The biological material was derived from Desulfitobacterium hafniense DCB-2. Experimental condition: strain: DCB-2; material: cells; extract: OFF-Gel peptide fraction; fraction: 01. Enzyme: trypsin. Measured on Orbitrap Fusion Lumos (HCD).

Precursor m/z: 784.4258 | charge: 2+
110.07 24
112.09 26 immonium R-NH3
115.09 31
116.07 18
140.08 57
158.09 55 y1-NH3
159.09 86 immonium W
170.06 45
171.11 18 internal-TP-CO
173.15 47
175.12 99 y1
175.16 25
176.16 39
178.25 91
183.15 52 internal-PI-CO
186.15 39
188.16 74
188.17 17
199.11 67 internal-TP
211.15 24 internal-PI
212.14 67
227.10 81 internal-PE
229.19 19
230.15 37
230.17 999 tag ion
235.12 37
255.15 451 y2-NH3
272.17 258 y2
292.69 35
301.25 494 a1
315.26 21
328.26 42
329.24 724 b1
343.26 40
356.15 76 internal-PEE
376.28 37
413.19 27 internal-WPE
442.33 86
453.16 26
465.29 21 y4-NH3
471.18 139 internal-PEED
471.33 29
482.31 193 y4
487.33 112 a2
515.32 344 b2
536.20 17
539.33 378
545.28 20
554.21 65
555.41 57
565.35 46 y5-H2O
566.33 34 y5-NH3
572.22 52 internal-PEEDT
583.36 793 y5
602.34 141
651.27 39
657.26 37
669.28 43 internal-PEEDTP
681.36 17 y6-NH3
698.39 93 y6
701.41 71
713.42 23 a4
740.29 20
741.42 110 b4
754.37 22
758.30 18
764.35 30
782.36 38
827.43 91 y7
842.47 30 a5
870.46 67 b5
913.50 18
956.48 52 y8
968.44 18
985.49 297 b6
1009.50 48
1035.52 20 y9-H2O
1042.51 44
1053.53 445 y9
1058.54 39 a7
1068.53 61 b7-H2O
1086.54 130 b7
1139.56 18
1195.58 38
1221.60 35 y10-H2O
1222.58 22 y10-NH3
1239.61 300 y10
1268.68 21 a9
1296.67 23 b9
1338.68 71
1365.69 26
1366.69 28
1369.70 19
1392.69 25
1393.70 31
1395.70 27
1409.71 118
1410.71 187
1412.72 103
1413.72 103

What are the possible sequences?
[TMT6plex]-VWPEEDTPIPR
Confidence: 99%